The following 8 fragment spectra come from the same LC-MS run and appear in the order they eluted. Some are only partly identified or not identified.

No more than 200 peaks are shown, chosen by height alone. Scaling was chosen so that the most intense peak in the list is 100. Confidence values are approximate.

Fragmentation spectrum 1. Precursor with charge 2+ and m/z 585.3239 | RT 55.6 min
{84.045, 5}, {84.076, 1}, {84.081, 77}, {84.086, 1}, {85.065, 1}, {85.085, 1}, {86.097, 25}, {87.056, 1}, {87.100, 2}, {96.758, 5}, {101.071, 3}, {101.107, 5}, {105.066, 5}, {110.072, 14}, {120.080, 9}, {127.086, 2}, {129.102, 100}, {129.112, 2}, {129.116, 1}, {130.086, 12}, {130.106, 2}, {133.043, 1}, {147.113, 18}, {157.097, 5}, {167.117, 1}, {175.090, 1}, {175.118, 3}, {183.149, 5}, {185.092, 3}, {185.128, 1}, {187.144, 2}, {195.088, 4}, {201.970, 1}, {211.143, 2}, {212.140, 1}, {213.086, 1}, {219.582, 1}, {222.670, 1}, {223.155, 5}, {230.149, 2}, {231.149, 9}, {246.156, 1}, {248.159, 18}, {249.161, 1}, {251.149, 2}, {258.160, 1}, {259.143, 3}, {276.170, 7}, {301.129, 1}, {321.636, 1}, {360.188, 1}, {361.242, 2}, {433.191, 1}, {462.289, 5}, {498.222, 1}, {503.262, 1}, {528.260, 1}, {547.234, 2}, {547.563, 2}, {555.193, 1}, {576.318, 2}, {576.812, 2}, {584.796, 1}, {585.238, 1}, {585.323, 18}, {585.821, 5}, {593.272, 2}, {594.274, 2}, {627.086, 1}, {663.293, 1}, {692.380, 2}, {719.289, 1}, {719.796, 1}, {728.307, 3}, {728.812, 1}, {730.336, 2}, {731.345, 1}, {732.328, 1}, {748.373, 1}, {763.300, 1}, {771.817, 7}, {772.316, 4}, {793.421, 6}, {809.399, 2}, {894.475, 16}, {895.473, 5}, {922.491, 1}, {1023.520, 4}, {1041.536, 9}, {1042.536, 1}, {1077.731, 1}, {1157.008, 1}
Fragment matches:
84.045,immonium E-H2O
84.081,immonium K-NH3
85.085,immonium K-NH3 M+1
86.097,immonium L/I
87.100,immonium L/I M+1
101.107,a1
120.080,immonium F
129.102,y1-H2O
130.086,y1-NH3
147.113,y1
230.149,y2-H2O
248.159,y2
249.161,y2 M+1
258.160,b2-H2O
259.143,b2-NH3
276.170,b2
360.188,b3-NH3
361.242,y3
433.191,TTTE internal
462.289,y4
503.262,b9-H2O^2+
576.318,parent-H2O^2+
576.812,parent-NH3^2+
585.323,parent^2+
585.821,parent^2+ M+1
692.380,y6
793.421,y7
809.399,b7
894.475,y8
895.473,y8 M+1
922.491,b8
1023.520,b9
1041.536,y9
1042.536,y9 M+1
Peptide call: KFTTTETITK, probability 0.99

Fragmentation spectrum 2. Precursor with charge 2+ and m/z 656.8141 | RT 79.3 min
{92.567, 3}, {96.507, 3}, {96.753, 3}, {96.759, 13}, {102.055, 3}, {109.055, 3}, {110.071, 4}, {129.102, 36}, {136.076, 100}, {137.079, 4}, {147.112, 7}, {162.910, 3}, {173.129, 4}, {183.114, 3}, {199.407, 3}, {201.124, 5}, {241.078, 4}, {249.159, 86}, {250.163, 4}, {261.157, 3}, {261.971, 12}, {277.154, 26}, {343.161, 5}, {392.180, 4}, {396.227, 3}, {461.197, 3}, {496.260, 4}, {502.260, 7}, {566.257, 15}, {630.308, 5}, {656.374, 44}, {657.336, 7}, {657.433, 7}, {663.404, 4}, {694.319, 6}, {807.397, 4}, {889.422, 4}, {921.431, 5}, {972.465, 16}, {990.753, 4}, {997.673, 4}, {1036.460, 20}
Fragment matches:
129.102,y1-H2O
136.076,immonium Y
137.079,immonium Y M+1
147.112,y1
201.124,y2-NH3
249.159,a2
250.163,a2 M+1
277.154,b2
343.161,IDN internal
392.180,b3
502.260,y5-CH4SO
566.257,y5
694.319,y6
807.397,y7
921.431,y8
972.465,y9-CH4SO
1036.460,y9
Peptide call: YIDNLQSNM(+15.99)AK, probability 0.99

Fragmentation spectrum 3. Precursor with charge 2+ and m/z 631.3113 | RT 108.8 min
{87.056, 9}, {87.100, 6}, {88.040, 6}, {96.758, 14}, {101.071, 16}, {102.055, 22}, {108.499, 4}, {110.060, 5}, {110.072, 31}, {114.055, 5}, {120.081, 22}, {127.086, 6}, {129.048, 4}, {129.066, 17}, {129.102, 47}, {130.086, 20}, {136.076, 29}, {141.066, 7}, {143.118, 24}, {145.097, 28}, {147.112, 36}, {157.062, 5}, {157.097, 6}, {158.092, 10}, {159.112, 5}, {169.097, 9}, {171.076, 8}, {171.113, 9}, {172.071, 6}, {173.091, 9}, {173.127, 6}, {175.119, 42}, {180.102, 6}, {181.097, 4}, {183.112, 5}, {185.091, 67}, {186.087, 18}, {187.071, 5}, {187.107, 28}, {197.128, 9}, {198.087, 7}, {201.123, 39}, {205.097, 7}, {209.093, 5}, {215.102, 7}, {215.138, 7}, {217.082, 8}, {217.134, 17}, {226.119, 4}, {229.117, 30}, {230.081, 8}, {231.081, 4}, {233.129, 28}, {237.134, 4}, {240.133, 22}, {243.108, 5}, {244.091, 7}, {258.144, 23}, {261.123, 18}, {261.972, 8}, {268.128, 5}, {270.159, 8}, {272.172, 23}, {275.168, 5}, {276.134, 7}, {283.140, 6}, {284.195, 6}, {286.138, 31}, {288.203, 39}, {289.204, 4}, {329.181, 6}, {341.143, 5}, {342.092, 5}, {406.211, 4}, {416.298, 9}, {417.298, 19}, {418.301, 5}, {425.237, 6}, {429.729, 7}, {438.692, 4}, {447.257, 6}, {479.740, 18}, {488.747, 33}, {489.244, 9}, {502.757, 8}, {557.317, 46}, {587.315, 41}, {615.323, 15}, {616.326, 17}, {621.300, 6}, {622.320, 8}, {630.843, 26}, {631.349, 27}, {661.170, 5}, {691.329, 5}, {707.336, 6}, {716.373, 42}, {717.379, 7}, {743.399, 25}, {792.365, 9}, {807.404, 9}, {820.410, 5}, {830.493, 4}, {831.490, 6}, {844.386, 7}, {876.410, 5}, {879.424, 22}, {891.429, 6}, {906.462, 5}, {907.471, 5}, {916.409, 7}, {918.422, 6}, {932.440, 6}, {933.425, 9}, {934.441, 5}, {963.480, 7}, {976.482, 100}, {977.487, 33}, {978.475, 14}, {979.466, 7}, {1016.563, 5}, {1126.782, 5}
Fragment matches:
101.071,immonium Q
114.055,b1
136.076,immonium Y
157.097,a2
158.092,y1-NH3
175.119,y1
185.091,b2
258.144,a3
268.128,b3-H2O
272.172,y2
286.138,b3
479.740,y8-H2O^2+
488.747,y8^2+
489.244,y8^2+ M+1
615.323,y5
716.373,y6
717.379,y6 M+1
844.386,b8-H2O
879.424,y7
976.482,y8
977.487,y8 M+1
Peptide call: (+42.01)-AATPYTSQQPR, probability 0.99

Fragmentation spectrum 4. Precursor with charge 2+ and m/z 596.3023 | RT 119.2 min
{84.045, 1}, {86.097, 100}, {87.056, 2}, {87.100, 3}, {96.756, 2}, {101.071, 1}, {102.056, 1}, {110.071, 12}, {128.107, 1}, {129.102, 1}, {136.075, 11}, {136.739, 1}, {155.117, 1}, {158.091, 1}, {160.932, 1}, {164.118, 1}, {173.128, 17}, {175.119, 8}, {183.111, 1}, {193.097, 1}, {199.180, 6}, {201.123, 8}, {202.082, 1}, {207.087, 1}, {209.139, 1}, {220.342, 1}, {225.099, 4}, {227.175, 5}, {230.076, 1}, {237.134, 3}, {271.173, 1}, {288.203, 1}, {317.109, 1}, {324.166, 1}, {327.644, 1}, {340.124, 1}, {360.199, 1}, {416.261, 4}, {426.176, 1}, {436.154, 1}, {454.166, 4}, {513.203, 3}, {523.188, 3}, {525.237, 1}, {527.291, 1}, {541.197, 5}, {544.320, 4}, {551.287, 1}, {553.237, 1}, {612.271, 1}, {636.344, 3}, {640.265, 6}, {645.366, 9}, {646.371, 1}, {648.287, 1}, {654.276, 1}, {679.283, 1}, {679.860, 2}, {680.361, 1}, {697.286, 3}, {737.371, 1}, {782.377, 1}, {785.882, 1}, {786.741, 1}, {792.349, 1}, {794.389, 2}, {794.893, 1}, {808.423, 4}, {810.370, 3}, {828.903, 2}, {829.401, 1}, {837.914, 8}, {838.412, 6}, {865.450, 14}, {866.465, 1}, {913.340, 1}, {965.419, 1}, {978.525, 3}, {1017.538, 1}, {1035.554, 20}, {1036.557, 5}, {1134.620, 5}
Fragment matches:
84.045,immonium Q-NH3
86.097,immonium L/I
87.056,immonium N
87.100,immonium L/I M+1
101.071,immonium Q
158.091,y1-NH3
175.119,y1
199.180,a2
227.175,b2
360.199,y3
544.320,b5
648.287,y5
965.419,y8
Peptide call: LLVSMC(+57.02)QANR, probability 0.45
Further peaks fit a co-eluting peptide: ISNDSHVGLGYTQQLR, 3+, precursor 596.64. Ions: b2 201.123, y2 288.203, y3 416.261, y5 645.366, b8 810.370, y7 865.450, y9 1035.554, y10 1134.620

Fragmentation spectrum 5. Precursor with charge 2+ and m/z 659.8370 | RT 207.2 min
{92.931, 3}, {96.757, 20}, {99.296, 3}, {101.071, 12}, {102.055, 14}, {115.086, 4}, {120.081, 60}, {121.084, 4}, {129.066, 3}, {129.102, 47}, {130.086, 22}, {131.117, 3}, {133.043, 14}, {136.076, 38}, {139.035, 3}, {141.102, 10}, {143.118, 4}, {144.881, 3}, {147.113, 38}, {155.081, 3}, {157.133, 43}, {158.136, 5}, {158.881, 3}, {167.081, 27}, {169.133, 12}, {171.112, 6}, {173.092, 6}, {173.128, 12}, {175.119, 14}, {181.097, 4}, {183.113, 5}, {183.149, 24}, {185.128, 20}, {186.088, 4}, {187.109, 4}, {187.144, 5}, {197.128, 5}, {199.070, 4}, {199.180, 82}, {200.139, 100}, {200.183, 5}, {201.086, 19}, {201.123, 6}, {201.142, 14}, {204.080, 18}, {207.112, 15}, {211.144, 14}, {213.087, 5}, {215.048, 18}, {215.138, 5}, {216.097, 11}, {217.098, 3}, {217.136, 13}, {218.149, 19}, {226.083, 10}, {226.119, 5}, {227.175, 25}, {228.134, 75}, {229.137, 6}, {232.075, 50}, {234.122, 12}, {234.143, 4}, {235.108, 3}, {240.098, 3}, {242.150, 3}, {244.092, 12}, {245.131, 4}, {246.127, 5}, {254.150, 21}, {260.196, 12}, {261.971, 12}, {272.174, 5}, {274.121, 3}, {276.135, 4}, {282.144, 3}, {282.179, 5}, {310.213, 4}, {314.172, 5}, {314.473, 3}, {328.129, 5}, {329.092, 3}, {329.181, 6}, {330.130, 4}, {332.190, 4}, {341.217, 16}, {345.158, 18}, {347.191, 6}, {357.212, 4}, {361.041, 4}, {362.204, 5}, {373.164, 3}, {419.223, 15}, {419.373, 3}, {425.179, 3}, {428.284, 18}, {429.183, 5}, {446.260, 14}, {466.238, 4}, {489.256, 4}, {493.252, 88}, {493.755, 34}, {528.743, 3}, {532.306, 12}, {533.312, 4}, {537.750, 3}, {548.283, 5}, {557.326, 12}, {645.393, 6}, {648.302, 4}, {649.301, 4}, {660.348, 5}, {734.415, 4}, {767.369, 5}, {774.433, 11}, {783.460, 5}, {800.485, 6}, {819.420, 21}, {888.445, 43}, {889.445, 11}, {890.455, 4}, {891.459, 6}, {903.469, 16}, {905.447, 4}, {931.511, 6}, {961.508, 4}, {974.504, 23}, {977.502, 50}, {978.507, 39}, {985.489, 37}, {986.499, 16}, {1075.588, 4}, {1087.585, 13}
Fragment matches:
102.055,immonium E
129.102,y1-H2O
130.086,y1-NH3
133.043,immonium C(cam)
147.113,y1
200.139,y2-H2O
201.123,y2-NH3
204.080,a2
218.149,y2
232.075,b2
332.190,y3
345.158,b3
419.223,y4
532.306,y5
533.312,y5 M+1
645.393,y6
774.433,y7
903.469,y8
974.504,y9
1087.585,y10
Peptide call: AC(+57.02)LAEEILSNAK, probability 0.99

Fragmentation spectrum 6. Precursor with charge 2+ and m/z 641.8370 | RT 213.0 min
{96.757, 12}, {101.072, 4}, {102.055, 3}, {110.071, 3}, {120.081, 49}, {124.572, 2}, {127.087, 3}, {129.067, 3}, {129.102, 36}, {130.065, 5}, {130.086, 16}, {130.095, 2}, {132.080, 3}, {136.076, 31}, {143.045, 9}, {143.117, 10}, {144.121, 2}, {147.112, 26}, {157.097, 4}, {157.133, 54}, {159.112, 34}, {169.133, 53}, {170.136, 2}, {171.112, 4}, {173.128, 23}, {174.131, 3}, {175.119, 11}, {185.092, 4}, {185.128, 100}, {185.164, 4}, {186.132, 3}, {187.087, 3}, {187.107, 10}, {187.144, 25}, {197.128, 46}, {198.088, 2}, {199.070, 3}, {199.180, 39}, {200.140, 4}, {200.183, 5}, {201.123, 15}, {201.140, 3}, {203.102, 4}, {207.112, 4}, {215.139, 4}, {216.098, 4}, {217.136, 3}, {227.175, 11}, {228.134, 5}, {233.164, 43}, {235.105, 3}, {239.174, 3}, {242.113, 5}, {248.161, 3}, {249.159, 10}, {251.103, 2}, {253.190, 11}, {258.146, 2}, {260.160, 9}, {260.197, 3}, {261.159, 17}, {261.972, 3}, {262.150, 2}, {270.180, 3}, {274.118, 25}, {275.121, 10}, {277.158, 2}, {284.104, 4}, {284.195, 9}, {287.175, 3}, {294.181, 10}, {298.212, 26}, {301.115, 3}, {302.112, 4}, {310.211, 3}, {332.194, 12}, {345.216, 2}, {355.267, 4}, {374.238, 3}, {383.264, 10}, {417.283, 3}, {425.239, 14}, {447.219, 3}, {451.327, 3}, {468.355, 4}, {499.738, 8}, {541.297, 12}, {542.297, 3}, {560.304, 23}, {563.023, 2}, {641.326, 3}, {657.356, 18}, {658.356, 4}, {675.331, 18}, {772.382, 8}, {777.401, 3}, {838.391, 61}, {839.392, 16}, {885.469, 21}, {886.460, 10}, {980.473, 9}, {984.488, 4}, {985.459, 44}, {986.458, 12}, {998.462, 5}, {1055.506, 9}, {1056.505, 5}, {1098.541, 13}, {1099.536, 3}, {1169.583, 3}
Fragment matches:
102.055,immonium E
120.081,immonium F
129.102,y1-H2O
130.086,y1-NH3
136.076,immonium Y
147.112,y1
157.133,a2
185.128,b2
186.132,b2 M+1
260.197,y2
298.212,b3
301.115,GEN internal
332.194,ALF internal
374.238,y3
560.304,y5
675.331,y6
838.391,y7
839.392,y7 M+1
985.459,y8
986.458,y8 M+1
1098.541,y9
1099.536,y9 M+1
1169.583,y10
Peptide call: LALFYDGENIK, probability 0.99

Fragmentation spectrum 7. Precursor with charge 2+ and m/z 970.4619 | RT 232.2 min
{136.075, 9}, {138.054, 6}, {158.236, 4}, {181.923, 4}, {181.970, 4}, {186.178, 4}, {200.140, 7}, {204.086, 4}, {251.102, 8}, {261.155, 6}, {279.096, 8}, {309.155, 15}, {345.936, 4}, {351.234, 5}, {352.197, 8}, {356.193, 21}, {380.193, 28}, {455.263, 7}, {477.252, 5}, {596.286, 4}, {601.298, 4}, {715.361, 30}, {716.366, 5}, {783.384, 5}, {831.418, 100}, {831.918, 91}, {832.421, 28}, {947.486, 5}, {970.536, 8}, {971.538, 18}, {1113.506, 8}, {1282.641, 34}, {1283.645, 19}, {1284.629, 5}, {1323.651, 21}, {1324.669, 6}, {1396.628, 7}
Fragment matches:
136.075,immonium Y
251.102,a2
261.155,y2
279.096,b2
309.155,PPN internal
380.193,PPNA internal
831.418,y16^2+
831.918,y16^2+ M+1
832.421,y16^2+ M+2
1282.641,y12
1283.645,y12 M+1
Peptide call: DYPPNAPASVNVFGSYNK, probability 0.60

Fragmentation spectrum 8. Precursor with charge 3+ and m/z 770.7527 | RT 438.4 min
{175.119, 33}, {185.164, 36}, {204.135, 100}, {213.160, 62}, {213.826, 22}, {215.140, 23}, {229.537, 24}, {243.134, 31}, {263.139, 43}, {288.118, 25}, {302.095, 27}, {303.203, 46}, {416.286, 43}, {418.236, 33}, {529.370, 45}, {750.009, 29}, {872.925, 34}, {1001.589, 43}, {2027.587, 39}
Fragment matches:
185.164,a2
204.135,y2
213.160,b2
215.140,TL internal
243.134,LE internal
263.139,VY internal
288.118,TGE internal
303.203,y3
416.286,y4
529.370,y5
1001.589,y9
Peptide call: IVYLEYTGEGAIEETLLLVGK, probability 0.90

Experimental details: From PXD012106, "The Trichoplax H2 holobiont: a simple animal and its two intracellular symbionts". The sample comes from Trichoplax sp. H2. The sample: material: whole animals. Digestion enzyme: trypsin. Instrument: Q Exactive; fragmentation: HCD.